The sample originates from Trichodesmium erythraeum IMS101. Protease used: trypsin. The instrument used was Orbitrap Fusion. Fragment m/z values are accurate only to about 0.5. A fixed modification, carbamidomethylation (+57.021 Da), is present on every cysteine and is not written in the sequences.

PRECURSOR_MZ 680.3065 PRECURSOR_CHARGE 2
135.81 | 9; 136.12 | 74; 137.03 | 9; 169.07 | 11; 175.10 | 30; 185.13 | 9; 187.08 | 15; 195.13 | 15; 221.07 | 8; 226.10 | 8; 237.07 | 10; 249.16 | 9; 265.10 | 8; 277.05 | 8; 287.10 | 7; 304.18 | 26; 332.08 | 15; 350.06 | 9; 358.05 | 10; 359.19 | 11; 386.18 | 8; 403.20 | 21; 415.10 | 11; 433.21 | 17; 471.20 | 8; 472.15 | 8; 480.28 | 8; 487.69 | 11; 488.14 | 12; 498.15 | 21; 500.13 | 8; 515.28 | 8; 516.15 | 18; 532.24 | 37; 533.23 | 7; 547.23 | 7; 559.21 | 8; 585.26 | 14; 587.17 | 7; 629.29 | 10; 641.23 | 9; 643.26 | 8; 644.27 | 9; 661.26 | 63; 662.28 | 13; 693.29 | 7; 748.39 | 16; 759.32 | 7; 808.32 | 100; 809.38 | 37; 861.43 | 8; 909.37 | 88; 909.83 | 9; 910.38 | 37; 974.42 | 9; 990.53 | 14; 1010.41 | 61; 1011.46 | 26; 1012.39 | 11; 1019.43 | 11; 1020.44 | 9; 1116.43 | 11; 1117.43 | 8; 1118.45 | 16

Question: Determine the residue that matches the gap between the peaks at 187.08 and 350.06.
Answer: Spacing 162.98 -> tyrosine (Y), residue mass 163.06.

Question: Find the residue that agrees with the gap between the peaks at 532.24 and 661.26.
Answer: The observed gap, 129.02, agrees with the residue mass of glutamate (E), 129.04.

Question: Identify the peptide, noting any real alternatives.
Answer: EGYTTFEEVER (prob. 0.99)

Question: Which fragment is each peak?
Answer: 136.12 = imm(Y); 169.07 = b2-H2O; 175.10 = y1; 187.08 = b2; 287.10 = y2-NH3; 304.18 = y2; 332.08 = b3-H2O; 350.06 = b3; 386.18 = y3-NH3; 403.20 = y3; 433.21 = b4-H2O; 515.28 = y4-NH3; 532.24 = y4; 533.23 = y4 iso1; 587.17 = y9²⁺; 643.26 = y5-H2O; 644.27 = y5-NH3; 661.26 = y5; 662.28 = y5 iso1; 808.32 = y6; 809.38 = y6 iso1; 909.37 = y7; 1010.41 = y8; 1011.46 = y8 iso1

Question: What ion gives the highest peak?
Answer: The identity of the m/z 808.32 peak is y6: the last 6 residues (FEEVER), charge 1+.

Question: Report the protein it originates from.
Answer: Type II secretion system protein E (Tery_1748, Q114R6), residues 668 to 678.

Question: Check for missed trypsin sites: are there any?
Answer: Count: 0.